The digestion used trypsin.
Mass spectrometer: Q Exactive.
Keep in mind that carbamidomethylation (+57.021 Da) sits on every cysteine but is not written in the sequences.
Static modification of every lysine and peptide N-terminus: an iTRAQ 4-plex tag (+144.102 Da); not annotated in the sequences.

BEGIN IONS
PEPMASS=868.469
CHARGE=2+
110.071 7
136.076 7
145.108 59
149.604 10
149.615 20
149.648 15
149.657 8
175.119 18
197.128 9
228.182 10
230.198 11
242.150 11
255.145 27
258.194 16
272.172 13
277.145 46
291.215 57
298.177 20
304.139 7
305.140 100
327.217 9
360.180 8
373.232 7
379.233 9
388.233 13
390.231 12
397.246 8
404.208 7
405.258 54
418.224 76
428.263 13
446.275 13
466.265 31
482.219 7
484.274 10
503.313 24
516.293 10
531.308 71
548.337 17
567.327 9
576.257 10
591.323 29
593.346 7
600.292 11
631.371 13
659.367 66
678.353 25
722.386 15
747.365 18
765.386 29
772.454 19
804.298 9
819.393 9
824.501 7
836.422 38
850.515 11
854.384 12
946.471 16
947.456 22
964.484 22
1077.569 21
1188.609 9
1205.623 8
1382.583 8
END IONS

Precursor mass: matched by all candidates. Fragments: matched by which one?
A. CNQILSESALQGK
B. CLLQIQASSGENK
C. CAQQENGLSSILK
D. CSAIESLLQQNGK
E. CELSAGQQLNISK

Final answer: B, CLLQIQASSGENK. Ion types: b and y; matched: 3 for A, 14 for B, 2 for C, 3 for D and 3 for E.

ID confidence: confident, 99%
Assigned peaks: 145.108 whole tag; 242.150 internal-LQ; 277.145 a1; 291.215 y1; 305.140 b1; 388.233 y2-NH3; 390.231 a2; 405.258 y2; 418.224 b2; 503.313 a3; 516.293 y3-H2O; 531.308 b3; 591.323 y4; 631.371 a4; 659.367 b4; 678.353 y5; 765.386 y6; 772.454 b5; 819.393 y7-NH3; 836.422 y7; 946.471 y8-H2O; 947.456 y8-NH3; 964.484 y8; 1077.569 y9; 1188.609 y10-NH3; 1205.623 y10